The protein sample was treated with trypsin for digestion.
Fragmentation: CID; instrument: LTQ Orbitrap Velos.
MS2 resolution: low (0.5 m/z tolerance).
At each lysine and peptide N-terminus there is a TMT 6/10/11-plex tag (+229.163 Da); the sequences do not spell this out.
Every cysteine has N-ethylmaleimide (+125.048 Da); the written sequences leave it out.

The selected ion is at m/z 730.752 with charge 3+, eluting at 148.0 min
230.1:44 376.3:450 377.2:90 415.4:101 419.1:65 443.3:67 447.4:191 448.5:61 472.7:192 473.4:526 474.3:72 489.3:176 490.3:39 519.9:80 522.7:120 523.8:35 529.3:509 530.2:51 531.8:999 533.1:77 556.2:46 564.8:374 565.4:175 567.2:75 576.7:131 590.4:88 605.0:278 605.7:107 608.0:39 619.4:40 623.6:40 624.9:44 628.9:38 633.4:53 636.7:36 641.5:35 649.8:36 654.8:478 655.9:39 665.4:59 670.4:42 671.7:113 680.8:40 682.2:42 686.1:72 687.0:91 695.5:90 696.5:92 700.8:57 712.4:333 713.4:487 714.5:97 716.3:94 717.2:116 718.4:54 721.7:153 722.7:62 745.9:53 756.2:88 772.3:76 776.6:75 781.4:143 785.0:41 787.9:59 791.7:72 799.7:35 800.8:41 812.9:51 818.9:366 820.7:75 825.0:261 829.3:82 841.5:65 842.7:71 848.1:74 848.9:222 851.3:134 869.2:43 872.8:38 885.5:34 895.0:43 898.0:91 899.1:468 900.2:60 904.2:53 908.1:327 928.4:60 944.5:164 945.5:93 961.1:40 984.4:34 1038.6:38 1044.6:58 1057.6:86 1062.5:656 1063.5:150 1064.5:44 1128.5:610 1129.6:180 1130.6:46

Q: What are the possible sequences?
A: FPEILDLAPFCTLK
Confidence in the match: 99%

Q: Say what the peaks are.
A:
376.3: y1
415.4: b5^2
489.3: y2
490.3: y2 13C
529.3: b7^2
531.8: y6^2
564.8: b8^2
590.4: y3
687.0: b10^2
716.3: b4
851.3: b12^2
944.5: b6
945.5: b6 13C
1057.6: b7
1062.5: y6
1063.5: y6 13C
1128.5: b8
1129.6: b8 13C

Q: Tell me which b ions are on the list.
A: b4, b5, b6, b7, b8, b10 and b12.